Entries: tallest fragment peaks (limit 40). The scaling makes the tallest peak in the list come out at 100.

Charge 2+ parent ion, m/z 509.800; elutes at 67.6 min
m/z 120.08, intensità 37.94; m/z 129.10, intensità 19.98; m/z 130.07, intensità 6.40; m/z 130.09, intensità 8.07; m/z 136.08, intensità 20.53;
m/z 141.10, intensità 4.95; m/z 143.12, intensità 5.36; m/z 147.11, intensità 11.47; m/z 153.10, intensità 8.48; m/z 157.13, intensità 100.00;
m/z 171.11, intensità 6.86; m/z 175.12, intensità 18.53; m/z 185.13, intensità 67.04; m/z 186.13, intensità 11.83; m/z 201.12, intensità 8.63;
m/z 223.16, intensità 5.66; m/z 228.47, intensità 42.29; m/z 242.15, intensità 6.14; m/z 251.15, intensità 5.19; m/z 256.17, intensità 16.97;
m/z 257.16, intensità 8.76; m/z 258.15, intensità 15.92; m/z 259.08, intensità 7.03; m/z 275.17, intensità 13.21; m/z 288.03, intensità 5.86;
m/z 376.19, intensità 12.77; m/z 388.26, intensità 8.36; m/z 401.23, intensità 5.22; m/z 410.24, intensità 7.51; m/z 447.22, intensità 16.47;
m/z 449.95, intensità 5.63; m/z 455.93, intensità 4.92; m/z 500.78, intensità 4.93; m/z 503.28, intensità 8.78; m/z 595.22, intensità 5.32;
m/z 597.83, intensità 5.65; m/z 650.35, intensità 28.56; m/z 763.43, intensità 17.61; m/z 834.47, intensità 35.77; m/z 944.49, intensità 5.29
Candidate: ALALFDIQK
Confidence: confident, 99%
Also possible: none
PTMs: none
Monoisotopic mass: 1017.5859 Da
Intensity explained: 68%
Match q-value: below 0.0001
Source protein: Zinc finger protein 8 (ZNF8, P17098)
Annotation: Imm-F 120.08 | y1-H2O 129.10 | y1-NH3 130.09 | y1 147.11 | a2 157.13 | b2 185.13 | internal IQ 242.15 | b3 256.17 | y2-H2O 257.16 | y2-NH3 258.15 | y2 275.17 | internal LFD 376.19 | y3 388.26 | internal ALFD 447.22 | y4 503.28 | y5 650.35 | y6 763.43 | y7 834.47

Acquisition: The biological material was derived from Homo sapiens. Sample conditions: strain: HEK-293T; material: nuclear extract; extract: mNeonGreen-Trap immunoprecipitation. Peptides were produced with trypsin as the protease. The spectra come from Orbitrap Exploris 480, and fragmentation was by HCD.